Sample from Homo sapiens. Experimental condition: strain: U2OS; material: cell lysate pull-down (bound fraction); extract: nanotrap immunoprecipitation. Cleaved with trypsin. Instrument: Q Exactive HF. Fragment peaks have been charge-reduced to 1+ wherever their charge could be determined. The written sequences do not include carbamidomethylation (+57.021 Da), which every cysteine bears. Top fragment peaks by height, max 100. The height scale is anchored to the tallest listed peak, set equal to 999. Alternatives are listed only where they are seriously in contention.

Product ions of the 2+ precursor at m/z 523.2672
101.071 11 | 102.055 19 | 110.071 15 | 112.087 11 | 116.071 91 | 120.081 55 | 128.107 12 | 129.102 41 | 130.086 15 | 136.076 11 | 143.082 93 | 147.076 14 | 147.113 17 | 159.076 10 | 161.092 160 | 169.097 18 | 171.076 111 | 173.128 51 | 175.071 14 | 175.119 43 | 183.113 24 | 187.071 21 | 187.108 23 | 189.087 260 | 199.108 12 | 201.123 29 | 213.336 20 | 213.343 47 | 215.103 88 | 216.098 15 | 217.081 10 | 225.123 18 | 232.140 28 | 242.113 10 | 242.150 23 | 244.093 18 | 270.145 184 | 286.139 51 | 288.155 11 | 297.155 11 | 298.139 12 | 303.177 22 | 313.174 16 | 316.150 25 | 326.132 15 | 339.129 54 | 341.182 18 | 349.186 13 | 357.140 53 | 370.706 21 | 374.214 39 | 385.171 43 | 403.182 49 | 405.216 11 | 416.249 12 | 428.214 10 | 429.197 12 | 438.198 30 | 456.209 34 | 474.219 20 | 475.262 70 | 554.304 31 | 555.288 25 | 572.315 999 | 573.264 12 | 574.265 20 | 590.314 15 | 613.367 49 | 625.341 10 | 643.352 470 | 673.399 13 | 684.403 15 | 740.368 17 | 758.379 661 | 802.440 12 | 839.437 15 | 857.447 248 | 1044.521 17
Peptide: STVDAPTAAGR 99%
Elemental formula: C42H72N14O17 | Calculated mass: 1044.5200 Da | Explained intensity: 82% | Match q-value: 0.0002 | Organism: Homo sapiens | Residues the ladder does not order: S1-T2
Marked peaks: 112.087 -> immonium R-NH3 | 143.082 -> internal-AA | 159.076 -> internal-DA-CO | 161.092 -> a2 | 169.097 -> internal-AP | 171.076 -> b2-H2O | 173.128 -> internal-TV-CO | 175.119 -> y1 | 183.113 -> internal-TV-H2O | 187.071 -> internal-DA | 187.108 -> internal-VD-CO | 189.087 -> b2 | 199.108 -> internal-PT | 201.123 -> internal-TV | 215.103 -> internal-VD | 232.140 -> y2 | 270.145 -> b3-H2O | 286.139 -> internal-VDA | 288.155 -> b3 | 298.139 -> internal-TVD-H2O | 303.177 -> y3 | 313.174 -> y7-H2O²⁺ | 316.150 -> internal-TVD | 341.182 -> internal-APTA | 374.214 -> y4 | 385.171 -> b4-H2O | 403.182 -> b4 | 456.209 -> b5-H2O | 474.219 -> b5 | 475.262 -> y5 | 554.304 -> y6-H2O | 555.288 -> y6-NH3 | 572.315 -> y6 | 625.341 -> y7-H2O | 643.352 -> y7 | 740.368 -> y8-H2O | 758.379 -> y8 | 839.437 -> y9-H2O | 857.447 -> y9